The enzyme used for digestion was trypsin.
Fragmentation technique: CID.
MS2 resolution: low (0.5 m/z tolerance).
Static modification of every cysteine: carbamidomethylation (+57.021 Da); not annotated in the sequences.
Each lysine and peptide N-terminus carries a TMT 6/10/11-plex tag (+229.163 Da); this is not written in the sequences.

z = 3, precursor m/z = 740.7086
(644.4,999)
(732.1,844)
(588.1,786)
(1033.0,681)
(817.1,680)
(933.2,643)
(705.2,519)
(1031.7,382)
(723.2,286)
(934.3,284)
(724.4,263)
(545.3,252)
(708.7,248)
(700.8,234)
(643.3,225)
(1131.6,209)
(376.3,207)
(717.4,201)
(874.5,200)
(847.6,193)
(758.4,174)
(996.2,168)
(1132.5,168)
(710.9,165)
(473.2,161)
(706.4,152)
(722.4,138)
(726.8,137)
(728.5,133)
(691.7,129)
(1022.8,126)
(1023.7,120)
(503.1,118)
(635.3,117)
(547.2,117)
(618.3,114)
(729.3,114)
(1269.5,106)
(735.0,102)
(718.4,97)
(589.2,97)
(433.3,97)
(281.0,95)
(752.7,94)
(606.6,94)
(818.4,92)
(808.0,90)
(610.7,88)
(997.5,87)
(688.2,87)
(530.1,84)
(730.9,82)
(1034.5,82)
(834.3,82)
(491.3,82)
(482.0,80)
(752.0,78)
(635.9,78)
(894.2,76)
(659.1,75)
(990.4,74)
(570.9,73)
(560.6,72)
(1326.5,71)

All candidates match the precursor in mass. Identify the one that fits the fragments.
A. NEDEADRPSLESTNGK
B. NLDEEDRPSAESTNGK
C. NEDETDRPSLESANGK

It's C: NEDETDRPSLESANGK.

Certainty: 99%
Annotation: y1 at 376.3, y2 at 433.3, b2 at 473.2, b7^2 or y13^3 at 545.3, y3 at 547.2, b3 at 588.1, b3 13C at 589.2, y4 at 618.3, y10^2 at 644.4, y5 at 705.2, b4 at 717.4, b4 13C at 718.4, precursor-18^3 at 735.0, y12^2 at 752.7, b11^2 at 758.4, y13^2 at 817.1, b5 at 818.4, y6 at 834.3, y14^2 at 874.5, b14^2 at 894.2, b6 at 933.2, b6 13C at 934.3, y8 at 1034.5, y9 at 1131.6, y9 13C at 1132.5